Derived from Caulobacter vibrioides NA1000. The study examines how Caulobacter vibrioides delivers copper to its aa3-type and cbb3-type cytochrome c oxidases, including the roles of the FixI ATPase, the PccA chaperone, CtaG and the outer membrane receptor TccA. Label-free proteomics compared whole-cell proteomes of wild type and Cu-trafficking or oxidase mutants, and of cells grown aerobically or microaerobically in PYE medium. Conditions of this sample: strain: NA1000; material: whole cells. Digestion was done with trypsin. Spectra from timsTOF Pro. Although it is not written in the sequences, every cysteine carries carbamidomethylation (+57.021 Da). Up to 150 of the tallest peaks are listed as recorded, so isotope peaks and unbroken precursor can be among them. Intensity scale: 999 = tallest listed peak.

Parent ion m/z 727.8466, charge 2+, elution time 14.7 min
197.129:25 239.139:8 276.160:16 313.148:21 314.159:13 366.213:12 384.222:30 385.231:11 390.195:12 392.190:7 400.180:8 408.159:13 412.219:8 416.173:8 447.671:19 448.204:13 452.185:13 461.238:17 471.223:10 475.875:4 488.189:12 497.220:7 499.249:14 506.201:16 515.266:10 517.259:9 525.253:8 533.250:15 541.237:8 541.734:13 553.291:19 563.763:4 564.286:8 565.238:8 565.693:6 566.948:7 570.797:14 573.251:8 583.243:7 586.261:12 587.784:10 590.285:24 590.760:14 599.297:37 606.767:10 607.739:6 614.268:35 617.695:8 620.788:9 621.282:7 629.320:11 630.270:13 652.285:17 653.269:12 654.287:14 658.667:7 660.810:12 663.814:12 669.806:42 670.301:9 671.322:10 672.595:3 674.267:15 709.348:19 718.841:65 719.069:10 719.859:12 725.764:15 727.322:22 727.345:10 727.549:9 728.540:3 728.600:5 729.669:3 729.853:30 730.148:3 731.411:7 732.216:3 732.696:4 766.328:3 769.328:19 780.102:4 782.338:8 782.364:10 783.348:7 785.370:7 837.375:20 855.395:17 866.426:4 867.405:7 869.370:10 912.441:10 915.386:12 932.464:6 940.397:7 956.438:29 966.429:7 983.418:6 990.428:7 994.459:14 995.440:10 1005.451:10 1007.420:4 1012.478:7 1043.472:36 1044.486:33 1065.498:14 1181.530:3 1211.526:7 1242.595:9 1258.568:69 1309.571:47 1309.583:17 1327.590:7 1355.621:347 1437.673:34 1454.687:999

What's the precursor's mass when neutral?
1453.679 Da. Working: subtract the proton mass 1.00728 from the m/z, then multiply by 2.

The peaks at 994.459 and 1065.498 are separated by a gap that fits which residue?
The two peaks differ by 71.039; this matches alanine (A), residue mass 71.037.

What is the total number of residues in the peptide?
Residue count: 15.

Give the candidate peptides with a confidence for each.
- VPSGASTGAHEANEK - 99%

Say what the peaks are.
276.160 y2 +EK, 390.195 y3 +N, 461.238 y4 +A, 590.285 y5 +E, 855.395 y8 +GAH, 956.438 y9 +T, 1043.472 y10 +S, 586.261 y12^2 +GA, 1258.568 y13 +S, 1355.621 y14 +P, 197.129 b2 +VP, 412.219 b5 +SGA, 499.249 b6 +S, 994.459 b11, 1065.498 b12 +A, 533.250 b12^2, 573.251 y5-NH3, 837.375 y8-H2O, 620.788 y13-H2O^2, 621.282 y13-NH3^2, 669.806 y14-NH3^2, 384.222 a5, 718.841 precursor-H2O^2, 1454.687 precursor, 313.148 internal PSGA, 400.180 internal PSGAS, 452.185 internal HEAN

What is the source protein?
Enolase (eno, B8GW68), residues 37 to 51.

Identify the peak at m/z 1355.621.
The peak at m/z 1355.621 comes from y14, that is, the last 14 residues (PSGASTGAHEANEK), charge 1+.

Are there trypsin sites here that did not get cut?
None present.

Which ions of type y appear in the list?
y2, y3, y4, y5, y8, y9, y10, y12, y13 and y14.